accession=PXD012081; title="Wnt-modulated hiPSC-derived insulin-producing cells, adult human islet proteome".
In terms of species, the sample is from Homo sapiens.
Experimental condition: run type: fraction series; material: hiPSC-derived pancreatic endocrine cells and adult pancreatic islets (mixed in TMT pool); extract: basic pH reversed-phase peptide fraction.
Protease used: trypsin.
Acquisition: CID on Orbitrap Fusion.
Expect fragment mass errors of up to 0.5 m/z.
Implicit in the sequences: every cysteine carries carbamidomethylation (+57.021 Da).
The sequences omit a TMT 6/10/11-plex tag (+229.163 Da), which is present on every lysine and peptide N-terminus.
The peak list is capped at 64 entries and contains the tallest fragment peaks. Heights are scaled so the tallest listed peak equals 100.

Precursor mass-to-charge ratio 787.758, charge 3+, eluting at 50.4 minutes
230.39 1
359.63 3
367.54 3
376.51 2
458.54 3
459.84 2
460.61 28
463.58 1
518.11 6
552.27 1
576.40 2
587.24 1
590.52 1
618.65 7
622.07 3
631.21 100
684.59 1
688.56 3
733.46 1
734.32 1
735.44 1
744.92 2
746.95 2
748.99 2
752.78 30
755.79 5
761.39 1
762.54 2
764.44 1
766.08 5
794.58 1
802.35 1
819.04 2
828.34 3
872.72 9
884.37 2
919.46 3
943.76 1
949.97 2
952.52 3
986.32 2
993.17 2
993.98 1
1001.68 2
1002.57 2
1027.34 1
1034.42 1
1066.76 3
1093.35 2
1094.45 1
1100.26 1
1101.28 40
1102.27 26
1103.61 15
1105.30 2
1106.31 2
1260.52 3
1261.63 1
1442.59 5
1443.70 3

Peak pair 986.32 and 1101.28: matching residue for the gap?
Here the gap is 114.96, a match for aspartate (D) with its residue mass of 115.03.

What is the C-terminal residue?
K = lysine.

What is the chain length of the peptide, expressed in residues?
A total of 15 residues.

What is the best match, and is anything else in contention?
EVCPSAIDPEDGEKK
Match confidence: 99%

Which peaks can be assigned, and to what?
919.46,y4
460.61,y4^2
1260.52,y7
631.21,y7^2
688.56,y8^2
744.92,y9^2
872.72,y12^2
952.52,y13^2
986.32,b7
1101.28,b8
1442.59,b11
1102.27,b8 iso1
1261.63,y7 iso1
1443.70,b11 iso1

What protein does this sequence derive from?
Autophagy protein 5 (ATG5, Q9H1Y0), residues 221 to 235.

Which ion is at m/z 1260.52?
That's y7 at m/z 1260.52, in other words the last 7 residues (PEDGEKK), charge 1+.

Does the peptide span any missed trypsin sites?
The missed-cleavage count is 1, with no cut after K14.